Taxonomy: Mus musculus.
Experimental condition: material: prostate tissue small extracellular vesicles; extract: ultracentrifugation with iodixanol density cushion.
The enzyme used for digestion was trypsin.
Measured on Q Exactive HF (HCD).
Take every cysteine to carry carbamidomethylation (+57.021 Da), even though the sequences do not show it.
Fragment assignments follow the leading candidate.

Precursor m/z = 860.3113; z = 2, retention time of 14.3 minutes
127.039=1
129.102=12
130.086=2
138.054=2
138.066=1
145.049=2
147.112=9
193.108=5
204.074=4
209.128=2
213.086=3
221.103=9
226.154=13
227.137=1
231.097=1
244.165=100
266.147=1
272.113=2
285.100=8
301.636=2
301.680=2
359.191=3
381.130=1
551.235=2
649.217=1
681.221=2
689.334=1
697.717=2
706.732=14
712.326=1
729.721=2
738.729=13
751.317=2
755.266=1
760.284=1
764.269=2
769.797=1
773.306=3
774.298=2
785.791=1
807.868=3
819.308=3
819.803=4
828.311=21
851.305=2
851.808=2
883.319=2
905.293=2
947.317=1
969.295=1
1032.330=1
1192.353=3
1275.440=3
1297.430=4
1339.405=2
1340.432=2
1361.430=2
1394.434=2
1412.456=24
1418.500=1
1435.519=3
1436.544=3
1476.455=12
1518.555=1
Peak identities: 147.112: y1 +K, 244.165: y2 +P, 359.191: y3 +D, 751.317: y6 +YND, 1435.519: y12, 285.100: b2 +HM[+15.9949], 969.295: b8, 1361.430: b11 +YND, 681.221: b11++, 1476.455: b12 +D, 738.729: b12++, 129.102: y1-H2O, 130.086: y1-NH3, 226.154: y2-H2O, 227.137: y2-NH3, 1418.500: y12-NH3, 1518.555: y13-CH4SO, 221.103: b2-CH4SO, 381.130: b3-CH4SO, 551.235: b5-CH4SO, 905.293: b8-CH4SO, 1297.430: b11-CH4SO, 1412.456: b12-CH4SO, 729.721: b12-H2O++, 828.311: precursor-CH4SO++, 851.305: precursor-H2O++, 213.086: int(DP), 851.808: precursor-H2O++ iso1
Best candidate: HM[+15.9949]CGLCGDYNDDPK and a sodium ion in place of a proton (+21.982 Da), position not fixed by the fragments [0.40]